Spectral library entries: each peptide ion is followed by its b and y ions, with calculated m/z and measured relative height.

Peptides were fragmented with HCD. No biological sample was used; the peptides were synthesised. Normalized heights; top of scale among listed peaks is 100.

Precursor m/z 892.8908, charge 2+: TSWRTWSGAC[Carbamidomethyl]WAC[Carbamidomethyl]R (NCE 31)
(175.1190,91.85) y1; (335.1496,22.45) y2; (406.1867,16.32) y3; (531.2674,44.90) b4;
(592.2661,14.28) y4; (705.8113,16.32) y11(2+); (752.2967,22.45) y5; (798.8510,32.64) y12(2+);
(818.3944,26.54) b6; (823.3338,14.28) y6; (842.3670,10.21) y13(2+); (880.3552,53.08) y7;
(905.4265,10.21) b7; (967.3873,83.69) y8; (1033.4850,30.62) b9; (1153.4666,79.59) y9;
(1193.5156,36.74) b10; (1254.5143,100.00) y10; (1379.5950,28.56) b11; (1450.6321,30.62) b12;
(1610.6627,18.37) b13

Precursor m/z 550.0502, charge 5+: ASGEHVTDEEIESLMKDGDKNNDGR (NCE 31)
(159.0764,32.01) b2; (175.1190,6.00) y1; (216.0979,1.00) b3; (232.1404,66.99) y2;
(235.1209,2.00) y6(3+); (288.1302,3.00) y5(2+); (291.1375,2.00) b6(2+); (347.1674,6.00) y3;
(352.1777,10.00) y6(2+); (373.5110,2.00) y10(3+); (399.1748,2.00) b8(2+); (409.6912,1.00) y7(2+);
(417.1912,5.00) y11(3+); (438.2019,25.00) y8(2+); (454.8859,5.00) y12(3+); (461.2103,18.99) y4;
(463.6961,2.00) b9(2+); (482.1994,7.00) b5; (483.8965,20.00) y13(3+); (495.7154,17.00) y9(2+);
(526.9108,18.01) y14(3+); (559.7629,36.01) y10(2+); (564.6054,16.00) y15(3+); (575.2532,30.00) y5;
(581.2678,6.00) b6; (607.6196,2.00) y16(3+); (625.2831,62.01) y11(2+); (650.6339,2.00) y17(3+);
(681.8251,28.00) y12(2+); (682.3155,24.00) b7; (688.9761,3.00) y18(3+); (703.3482,17.00) y6;
(722.6587,5.00) y19(3+); (725.3412,100.00) y13(2+); (789.8625,91.99) y14(2+); (797.3424,9.00) b8;
(801.3678,3.00) y21(3+); (818.3751,3.00) y7; (846.4045,28.00) y15(2+); (875.3966,21.00) y8;
(910.9258,7.00) y16(2+); (926.3850,8.00) b9; (975.4471,4.00) y17(2+); (990.4235,18.99) y9;
(1032.9606,2.00) y18(2+); (1055.4276,8.00) b10; (1083.4844,3.00) y19(2+); (1118.5184,10.00) y10;
(1168.5117,1.00) b11; (1249.5590,4.00) y11

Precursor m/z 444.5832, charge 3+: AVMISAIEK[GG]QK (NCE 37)
(147.1128,25.00) y1; (171.1128,68.99) b2; (275.1714,28.00) y2; (302.1533,18.01) b3;
(380.2216,4.00) y5(2+); (415.2374,3.00) b4; (517.3093,95.02) y3; (529.2892,3.00) b9(2+);
(646.3519,99.02) y4; (759.4359,46.00) y5; (830.4730,28.00) y6; (917.5051,100.00) y7;
(1030.5891,10.00) y8

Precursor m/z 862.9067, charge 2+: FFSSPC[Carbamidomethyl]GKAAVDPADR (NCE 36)
(175.1190,17.00) y1; (295.1441,12.00) b2; (382.1761,3.00) b3; (458.2358,100.00) y4;
(573.2627,4.00) y5; (580.2798,1.00) y11(2+); (628.8062,6.00) y12(2+); (672.3311,6.00) y6;
(743.3682,7.00) y7; (814.4053,12.00) y8; (942.5003,2.00) y9; (982.4451,2.00) b9;
(999.5218,7.00) y10; (1159.5525,2.00) y11; (1256.6052,9.00) y12; (1267.5776,2.00) b12;
(1430.6693,1.00) y14